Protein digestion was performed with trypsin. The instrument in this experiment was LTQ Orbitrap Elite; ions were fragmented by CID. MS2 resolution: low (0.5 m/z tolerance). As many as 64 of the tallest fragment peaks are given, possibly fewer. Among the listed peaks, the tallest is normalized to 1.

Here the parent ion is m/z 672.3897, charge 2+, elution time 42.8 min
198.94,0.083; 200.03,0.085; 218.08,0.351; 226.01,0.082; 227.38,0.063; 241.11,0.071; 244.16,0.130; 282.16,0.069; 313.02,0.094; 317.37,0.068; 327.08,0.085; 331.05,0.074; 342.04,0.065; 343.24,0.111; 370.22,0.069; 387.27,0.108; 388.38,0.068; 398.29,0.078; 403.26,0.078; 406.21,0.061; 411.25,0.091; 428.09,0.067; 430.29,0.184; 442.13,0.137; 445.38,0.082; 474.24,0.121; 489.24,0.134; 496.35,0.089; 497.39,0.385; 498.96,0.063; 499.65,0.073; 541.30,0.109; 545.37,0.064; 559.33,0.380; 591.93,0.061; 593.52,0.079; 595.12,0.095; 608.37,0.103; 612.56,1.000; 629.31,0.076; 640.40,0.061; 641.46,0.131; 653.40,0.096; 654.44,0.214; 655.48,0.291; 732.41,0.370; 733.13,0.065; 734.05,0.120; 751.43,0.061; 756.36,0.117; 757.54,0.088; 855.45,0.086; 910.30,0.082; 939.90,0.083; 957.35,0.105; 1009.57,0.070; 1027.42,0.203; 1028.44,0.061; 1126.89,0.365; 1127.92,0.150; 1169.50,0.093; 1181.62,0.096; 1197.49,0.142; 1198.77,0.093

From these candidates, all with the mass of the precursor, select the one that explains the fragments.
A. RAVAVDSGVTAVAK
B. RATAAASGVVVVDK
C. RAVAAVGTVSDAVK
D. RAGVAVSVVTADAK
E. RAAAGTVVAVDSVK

A.

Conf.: 99%
Marked peaks:
* 200.03 = a2 or y2-H2O
* 218.08 = y2
* 317.37 = y3
* 327.08 = b3
* 398.29 = b4
* 489.24 = y5
* 497.39 = b5
* 595.12 = b6-NH3
* 612.56 = b6
* 732.41 = y8
* 756.36 = b8
* 855.45 = b9
* 1009.57 = b11-H2O
* 1027.42 = b11
* 1028.44 = b11 M+1
* 1197.49 = b13